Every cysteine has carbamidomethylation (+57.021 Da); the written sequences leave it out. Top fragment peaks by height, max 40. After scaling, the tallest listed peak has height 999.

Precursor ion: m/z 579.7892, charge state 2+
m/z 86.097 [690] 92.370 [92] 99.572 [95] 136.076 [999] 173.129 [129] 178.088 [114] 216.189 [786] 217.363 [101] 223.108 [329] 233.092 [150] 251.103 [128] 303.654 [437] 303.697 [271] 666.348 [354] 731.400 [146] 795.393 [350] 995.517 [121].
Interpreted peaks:
- 666.348: y6
- 795.393: y7 +E
- 995.517: y9 +SI
- 251.103: b2 +YS
- 233.092: b2-H2O
- 223.108: a2
- 86.097: imm(L/I)
- 136.076: imm(Y)
Best match: YSIEAM(+15.99)TTVK
Chance of being right: 90%
Modifications: oxidation on M6 | Calculated mass: 1157.5638 Da | Precursor mass error: +0.0 ppm | Cleavages seen: 4 of 9 | Measured neutral mass: 1157.564 Da | Order taken from the database: A5-K10

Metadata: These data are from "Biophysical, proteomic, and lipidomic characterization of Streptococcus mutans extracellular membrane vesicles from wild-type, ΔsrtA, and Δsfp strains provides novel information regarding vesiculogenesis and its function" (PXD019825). Material from Streptococcus mutans serotype C was analysed. The sample: material: cytoplasmic membrane; medium: Terleckyj defined medium; genotype: wild type. The peptides come from proteins digested with trypsin. The data come from Q Exactive HF.